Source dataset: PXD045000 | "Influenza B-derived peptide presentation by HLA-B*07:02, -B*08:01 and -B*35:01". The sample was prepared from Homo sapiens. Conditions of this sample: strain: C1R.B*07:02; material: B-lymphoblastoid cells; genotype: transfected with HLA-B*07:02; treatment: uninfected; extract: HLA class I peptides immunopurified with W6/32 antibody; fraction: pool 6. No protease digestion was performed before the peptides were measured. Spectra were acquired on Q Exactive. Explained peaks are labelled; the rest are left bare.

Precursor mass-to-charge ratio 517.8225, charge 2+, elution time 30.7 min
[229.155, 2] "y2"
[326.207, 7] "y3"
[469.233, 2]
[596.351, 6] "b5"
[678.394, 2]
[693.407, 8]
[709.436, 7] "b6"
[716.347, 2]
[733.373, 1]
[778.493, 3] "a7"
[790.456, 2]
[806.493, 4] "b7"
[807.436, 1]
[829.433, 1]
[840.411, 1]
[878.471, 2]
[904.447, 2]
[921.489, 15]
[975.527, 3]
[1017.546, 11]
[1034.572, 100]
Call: RPVKDIPPL
How sure: favoured, 70%
Close rivals: GATRLPLPPL - outside chance, 20%
More than one peptide fits the precursor and some of the fragments.